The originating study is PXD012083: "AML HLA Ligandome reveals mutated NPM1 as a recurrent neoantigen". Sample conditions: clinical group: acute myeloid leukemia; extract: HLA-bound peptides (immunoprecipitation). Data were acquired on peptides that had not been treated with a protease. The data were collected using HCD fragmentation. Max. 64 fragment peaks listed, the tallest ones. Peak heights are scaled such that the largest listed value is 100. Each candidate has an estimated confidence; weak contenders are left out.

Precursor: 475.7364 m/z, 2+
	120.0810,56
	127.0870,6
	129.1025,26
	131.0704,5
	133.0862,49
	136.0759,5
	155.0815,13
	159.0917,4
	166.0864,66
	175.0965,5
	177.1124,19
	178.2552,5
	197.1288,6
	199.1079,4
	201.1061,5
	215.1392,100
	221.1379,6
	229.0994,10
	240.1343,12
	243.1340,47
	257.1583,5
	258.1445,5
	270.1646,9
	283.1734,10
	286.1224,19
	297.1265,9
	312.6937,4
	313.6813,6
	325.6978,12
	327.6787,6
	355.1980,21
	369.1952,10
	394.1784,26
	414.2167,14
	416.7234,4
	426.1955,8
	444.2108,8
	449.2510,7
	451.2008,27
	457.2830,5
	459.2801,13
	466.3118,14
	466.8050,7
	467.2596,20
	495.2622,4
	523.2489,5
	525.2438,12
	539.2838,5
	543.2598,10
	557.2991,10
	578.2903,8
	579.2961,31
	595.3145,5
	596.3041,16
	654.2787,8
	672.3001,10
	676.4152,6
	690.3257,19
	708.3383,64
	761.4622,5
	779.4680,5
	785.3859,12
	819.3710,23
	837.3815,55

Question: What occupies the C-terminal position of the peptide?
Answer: F (phenylalanine).

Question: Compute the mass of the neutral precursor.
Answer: Neutral mass: 949.458 Da; formula: (m/z − 1.00728) × 2.

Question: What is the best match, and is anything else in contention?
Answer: LEEKGPMF
Confidence: 99%

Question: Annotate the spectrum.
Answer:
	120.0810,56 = imm F
	127.0870,6 = int. GP-28
	129.1025,26 = ?
	131.0704,5 = ?
	133.0862,49 = ?
	136.0759,5 = ?
	155.0815,13 = int. GP
	159.0917,4 = ?
	166.0864,66 = y1
	175.0965,5 = ?
	177.1124,19 = ?
	178.2552,5 = ?
	197.1288,6 = ?
	199.1079,4 = ?
	201.1061,5 = int. PM-28
	215.1392,100 = a2
	221.1379,6 = ?
	229.0994,10 = int. PM
	240.1343,12 = int. EK-18
	243.1340,47 = b2
	257.1583,5 = ?
	258.1445,5 = int. EK
	270.1646,9 = ?
	283.1734,10 = ?
	286.1224,19 = int. GPM
	297.1265,9 = y2
	312.6937,4 = ?
	313.6813,6 = ?
	325.6978,12 = ?
	327.6787,6 = b6^2+
	355.1980,21 = ?
	369.1952,10 = ?
	394.1784,26 = y3
	414.2167,14 = int. KGPM
	416.7234,4 = ?
	426.1955,8 = ?
	444.2108,8 = int. EEKG
	449.2510,7 = ?
	451.2008,27 = y4
	457.2830,5 = ?
	459.2801,13 = ?
	466.3118,14 = ?
	466.8050,7 = ?
	467.2596,20 = ?
	495.2622,4 = ?
	523.2489,5 = ?
	525.2438,12 = ?
	539.2838,5 = b5-18
	543.2598,10 = ?
	557.2991,10 = ?
	578.2903,8 = ?
	579.2961,31 = y5
	595.3145,5 = ?
	596.3041,16 = ?
	654.2787,8 = ?
	672.3001,10 = ?
	676.4152,6 = ?
	690.3257,19 = y6-18
	708.3383,64 = y6
	761.4622,5 = ?
	779.4680,5 = ?
	785.3859,12 = b7
	819.3710,23 = y7-18
	837.3815,55 = y7

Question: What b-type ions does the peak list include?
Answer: b2, b6 and b7.

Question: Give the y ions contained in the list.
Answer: y1, y2, y3, y4, y5, y6 and y7.

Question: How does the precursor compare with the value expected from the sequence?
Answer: Computed m/z 475.7362, giving +0.4 ppm error.

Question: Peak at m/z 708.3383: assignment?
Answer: m/z 708.3383 is labelled y6, which refers to the last 6 residues (EKGPMF), charge 1+.